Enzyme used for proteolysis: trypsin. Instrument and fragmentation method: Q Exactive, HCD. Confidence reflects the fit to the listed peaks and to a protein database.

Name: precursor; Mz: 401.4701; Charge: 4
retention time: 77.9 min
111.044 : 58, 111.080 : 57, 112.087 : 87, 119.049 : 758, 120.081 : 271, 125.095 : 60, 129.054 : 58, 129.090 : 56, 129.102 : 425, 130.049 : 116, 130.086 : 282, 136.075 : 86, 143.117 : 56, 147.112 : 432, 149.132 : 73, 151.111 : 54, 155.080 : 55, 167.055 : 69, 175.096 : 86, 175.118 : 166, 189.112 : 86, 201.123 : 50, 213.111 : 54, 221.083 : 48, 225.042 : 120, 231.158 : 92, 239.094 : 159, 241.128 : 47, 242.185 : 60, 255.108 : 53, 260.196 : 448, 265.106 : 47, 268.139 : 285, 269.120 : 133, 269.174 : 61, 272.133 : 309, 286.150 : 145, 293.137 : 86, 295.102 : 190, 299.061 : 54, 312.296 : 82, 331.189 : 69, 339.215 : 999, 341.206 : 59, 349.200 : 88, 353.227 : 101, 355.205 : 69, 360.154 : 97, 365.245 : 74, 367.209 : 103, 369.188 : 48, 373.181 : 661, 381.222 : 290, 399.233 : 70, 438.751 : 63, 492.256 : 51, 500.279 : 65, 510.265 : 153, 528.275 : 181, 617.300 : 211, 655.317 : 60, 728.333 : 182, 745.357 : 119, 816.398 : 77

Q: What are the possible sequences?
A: ERLEAQTRPFDLK
Match confidence: high, 99%
Runners-up: nothing close

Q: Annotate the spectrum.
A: 112.087 [imm(R-NH3)] | 120.081 [imm(F)] | 129.102 [y1-H2O] | 130.086 [y1-NH3] | 147.112 [y1] | 242.185 [y2-H2O] | 260.196 [y2] | 268.139 [b2-H2O] | 269.120 [b2-NH3] | 286.150 [b2] | 355.205 [int TRP] | 360.154 [int PFD] | 381.222 [b3-H2O] | 399.233 [b3] | 438.751 [y7++] | 500.279 [a4] | 510.265 [b4-H2O] | 528.275 [b4]

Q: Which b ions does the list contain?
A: b2, b3 and b4.